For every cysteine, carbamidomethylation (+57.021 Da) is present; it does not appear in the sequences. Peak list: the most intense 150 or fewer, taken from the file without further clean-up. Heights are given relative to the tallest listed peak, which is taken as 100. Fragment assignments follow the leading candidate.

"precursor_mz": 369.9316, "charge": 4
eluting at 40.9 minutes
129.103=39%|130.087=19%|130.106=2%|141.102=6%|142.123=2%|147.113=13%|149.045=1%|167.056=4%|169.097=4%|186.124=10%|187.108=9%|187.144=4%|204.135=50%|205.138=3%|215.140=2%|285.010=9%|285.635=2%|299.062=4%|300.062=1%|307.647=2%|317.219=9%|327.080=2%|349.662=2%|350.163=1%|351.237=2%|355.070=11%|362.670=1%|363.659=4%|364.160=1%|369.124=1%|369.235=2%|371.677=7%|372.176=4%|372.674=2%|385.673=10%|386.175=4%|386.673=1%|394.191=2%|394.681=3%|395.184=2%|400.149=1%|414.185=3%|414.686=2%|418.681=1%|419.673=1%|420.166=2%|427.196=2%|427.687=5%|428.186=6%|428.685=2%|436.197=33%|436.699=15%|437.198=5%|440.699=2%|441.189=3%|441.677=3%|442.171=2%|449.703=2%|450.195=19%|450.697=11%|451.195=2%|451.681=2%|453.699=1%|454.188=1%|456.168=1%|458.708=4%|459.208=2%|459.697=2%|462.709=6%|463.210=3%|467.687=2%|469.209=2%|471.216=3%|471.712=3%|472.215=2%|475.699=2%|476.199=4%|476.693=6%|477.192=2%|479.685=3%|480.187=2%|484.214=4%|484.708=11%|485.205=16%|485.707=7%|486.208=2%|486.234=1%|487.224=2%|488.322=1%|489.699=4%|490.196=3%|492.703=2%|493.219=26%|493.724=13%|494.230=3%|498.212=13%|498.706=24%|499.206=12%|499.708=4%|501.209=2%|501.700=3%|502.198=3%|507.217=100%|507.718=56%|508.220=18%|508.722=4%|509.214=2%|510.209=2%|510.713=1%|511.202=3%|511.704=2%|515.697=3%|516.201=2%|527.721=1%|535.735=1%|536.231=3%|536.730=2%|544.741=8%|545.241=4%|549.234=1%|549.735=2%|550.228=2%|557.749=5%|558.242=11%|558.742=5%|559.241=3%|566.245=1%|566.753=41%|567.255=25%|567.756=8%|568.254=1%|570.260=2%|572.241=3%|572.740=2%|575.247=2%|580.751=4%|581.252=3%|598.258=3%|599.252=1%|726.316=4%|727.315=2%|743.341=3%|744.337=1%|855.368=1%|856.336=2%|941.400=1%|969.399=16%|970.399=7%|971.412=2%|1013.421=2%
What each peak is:
147.113	y1
204.135	y2
317.219	y3
575.247	y9 2+
215.140	b2
1013.421	b8
129.103	y1-H2O
130.087	y1-NH3
186.124	y2-H2O
187.108	y2-NH3
566.245	y9-H2O 2+
187.144	a2
130.106	y1-H2O 13C
205.138	y2 13C
Call: LTIFEQENFLGK and a calcium ion in place of two protons (+37.947 Da), position not fixed by the fragments [fairly confident]
Source protein: Beta-crystallin A4 (CRYBA4, P53673); Observed mass: 1475.697 Da

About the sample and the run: Organism: Homo sapiens. Sample details: material: lens fiber cells; extract: urea-insoluble fraction. Peptides were generated by digestion with trypsin. Note that the data were acquired on Q Exactive with HCD fragmentation.